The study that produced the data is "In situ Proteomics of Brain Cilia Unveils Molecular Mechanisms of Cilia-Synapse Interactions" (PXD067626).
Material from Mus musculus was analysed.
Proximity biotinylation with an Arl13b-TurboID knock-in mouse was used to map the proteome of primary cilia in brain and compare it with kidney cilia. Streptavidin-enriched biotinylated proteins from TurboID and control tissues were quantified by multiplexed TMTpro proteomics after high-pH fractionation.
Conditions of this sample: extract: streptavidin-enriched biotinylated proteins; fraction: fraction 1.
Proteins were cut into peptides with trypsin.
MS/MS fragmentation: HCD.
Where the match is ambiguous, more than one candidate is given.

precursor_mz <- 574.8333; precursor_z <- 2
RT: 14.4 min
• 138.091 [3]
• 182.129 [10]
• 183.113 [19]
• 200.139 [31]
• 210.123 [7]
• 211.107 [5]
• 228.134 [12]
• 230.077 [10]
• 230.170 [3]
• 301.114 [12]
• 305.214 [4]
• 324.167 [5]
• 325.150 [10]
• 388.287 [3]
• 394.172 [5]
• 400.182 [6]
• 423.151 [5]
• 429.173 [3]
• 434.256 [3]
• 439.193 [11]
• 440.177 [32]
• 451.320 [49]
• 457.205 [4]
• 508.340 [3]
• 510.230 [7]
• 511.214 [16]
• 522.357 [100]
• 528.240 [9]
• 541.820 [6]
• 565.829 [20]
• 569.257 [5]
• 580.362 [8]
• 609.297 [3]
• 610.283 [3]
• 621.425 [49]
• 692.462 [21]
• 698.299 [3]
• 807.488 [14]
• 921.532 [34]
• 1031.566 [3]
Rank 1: QVNDAVAK(+304.21) - 99%
Mods: a TMTpro tag on K8 | Monoisotopic mass: 1147.6522 Da | Share of listed intensity explained: 85% | Source protein: Succinate-semialdehyde dehydrogenase, mitochondrial (Aldh5a1, Q8BWF0) | Position in protein: 383-390 | Taxon: Mus musculus | Neutral mass: 1147.652 Da
Peak assignments:
200.14  a2
210.12  b2-H2O
211.11  b2-NH3
228.13  b2
230.08  int. ND
301.11  int. NDA
305.21  whole tag
324.17  b3-H2O
325.15  b3-NH3
400.18  int. VNDA
439.19  b4-H2O
440.18  b4-NH3
451.32  y1
457.21  b4
510.23  b5-H2O
511.21  b5-NH3
522.36  y2
528.24  b5
565.83  p-H2O²⁺
609.30  b6-H2O
610.28  b6-NH3
621.43  y3
692.46  y4
807.49  y5
921.53  y6